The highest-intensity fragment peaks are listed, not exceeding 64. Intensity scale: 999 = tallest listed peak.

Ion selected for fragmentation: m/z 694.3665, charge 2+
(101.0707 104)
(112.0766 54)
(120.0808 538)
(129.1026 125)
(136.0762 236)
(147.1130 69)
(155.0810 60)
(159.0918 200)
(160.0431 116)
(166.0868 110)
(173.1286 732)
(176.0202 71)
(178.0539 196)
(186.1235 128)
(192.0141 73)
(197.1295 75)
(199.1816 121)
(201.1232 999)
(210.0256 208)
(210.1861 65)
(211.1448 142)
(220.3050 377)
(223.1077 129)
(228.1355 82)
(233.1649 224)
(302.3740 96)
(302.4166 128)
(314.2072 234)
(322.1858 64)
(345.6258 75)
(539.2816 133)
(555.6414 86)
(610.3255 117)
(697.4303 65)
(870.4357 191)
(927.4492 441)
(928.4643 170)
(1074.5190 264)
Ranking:
- SLLFGPYAGFSTK, 99%
Mods: none
Formula: C67H98N14O18
Error: +0.1 ppm
Bond coverage: 6 of 12
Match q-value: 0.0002
Measured neutral mass: 1386.718 Da
Peak annotations: y1 at 147.1130; y5 at 539.2816; y8 at 870.4357; y9 at 927.4492; y10 at 1074.5190; b2 at 201.1232; b3 at 314.2072; y1-H2O at 129.1026; a2 at 173.1286; int. GP at 155.0810; immonium F at 120.0808; immonium Y at 136.0762

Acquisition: Proteolysis was carried out with trypsin. MS instrument: Orbitrap Fusion. Fragment peaks have been charge-reduced to 1+ wherever their charge could be determined.